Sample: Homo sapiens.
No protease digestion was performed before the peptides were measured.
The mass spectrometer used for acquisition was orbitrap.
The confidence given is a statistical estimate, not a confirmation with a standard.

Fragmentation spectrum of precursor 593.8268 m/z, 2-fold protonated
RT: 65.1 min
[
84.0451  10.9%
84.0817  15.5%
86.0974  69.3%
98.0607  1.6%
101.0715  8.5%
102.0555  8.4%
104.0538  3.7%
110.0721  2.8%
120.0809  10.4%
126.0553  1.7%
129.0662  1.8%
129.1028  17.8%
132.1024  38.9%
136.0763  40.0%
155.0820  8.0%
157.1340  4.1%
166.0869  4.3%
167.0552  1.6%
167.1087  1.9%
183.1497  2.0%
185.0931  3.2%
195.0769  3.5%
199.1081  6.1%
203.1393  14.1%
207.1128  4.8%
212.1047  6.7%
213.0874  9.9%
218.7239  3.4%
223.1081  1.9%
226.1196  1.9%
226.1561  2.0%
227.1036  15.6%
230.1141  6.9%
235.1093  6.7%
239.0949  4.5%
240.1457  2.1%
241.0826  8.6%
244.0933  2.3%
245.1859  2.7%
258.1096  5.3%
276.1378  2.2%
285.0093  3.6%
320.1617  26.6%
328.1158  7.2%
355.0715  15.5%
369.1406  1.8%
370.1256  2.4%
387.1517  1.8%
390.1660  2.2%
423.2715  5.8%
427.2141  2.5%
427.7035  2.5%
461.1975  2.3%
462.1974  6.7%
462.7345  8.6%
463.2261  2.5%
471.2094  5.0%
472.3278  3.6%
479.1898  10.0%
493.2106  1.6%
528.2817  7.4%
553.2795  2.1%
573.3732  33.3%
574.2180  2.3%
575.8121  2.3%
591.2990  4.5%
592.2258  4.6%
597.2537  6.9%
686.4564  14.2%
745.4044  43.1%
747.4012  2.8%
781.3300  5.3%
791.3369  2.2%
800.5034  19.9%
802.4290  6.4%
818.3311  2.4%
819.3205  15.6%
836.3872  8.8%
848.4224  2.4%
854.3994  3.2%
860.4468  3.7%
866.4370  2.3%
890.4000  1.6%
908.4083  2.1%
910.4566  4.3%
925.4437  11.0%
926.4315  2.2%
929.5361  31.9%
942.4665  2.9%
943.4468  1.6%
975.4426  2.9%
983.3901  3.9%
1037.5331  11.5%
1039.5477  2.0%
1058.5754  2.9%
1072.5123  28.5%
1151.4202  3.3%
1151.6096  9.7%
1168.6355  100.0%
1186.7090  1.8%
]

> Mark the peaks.
84.0451: E-H2O immonium
86.0974: L/I immonium
101.0715: a(1)
102.0555: E immonium
132.1024: y(1)
230.1141: a(2)
241.0826: b(2)-NH3
245.1859: y(2)
258.1096: b(2)
369.1406: b(3)-H2O
370.1256: b(3)-NH3
387.1517: b(3)
427.2141: b(7)-H2O++
427.7035: b(7)-NH3++
462.7345: b(8)-H2O++
463.2261: b(8)-NH3++
472.3278: y(4)
528.2817: b(9)++
573.3732: y(5)
597.2537: b(5)-NH3
686.4564: y(6)
800.5034: y(7)
854.3994: b(7)-NH3
925.4437: b(8)-NH3
929.5361: y(8)
942.4665: b(8)
1037.5331: b(9)-H2O
1058.5754: y(9)

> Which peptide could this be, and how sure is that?
* QEENITRALI: 99%

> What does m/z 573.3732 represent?
m/z 573.3732 = y(5); the last 5 residues (TRALI), charge 1+.

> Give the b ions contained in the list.
b2, b3, b8 and b9.

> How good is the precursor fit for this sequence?
With a calculated m/z of 593.8250, the error comes to +3.1 ppm.